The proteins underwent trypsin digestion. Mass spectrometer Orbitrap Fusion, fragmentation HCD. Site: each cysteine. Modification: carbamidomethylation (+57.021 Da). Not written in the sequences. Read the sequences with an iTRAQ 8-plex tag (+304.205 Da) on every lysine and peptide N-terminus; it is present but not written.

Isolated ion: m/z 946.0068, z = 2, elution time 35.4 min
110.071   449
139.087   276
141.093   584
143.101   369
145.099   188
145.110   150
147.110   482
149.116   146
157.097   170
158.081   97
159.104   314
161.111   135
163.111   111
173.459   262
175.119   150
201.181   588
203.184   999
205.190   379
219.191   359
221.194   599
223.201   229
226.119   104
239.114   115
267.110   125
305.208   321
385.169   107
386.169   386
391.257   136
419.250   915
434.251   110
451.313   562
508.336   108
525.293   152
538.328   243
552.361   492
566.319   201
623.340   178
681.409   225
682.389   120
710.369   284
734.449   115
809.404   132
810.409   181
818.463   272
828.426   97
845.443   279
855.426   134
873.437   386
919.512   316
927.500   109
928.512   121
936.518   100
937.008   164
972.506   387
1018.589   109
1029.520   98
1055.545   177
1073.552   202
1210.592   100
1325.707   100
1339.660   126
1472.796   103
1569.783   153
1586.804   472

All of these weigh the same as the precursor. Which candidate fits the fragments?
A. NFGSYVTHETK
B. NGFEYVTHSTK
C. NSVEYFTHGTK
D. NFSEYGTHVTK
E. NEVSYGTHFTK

A, sequence NFGSYVTHETK.

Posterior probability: 99%
Peak annotations: 419.250 b1+, 451.313 y1+, 552.361 y2+, 110.071 immonium H, 972.506 b6+, 873.437 b5+, 919.512 y5+, 710.369 b4+, 845.443 a5+, 818.463 y4+, 538.328 a2+, 681.409 y3+, 1073.552 b7+, 566.319 b2+, 623.340 b3+, 1055.545 b7-H2O+, 937.008 precursor-H2O++, 391.257 a1+, 855.426 b5-H2O+, 1339.660 b9+, 1018.589 y6+, 1472.796 y10+, 1325.707 y9+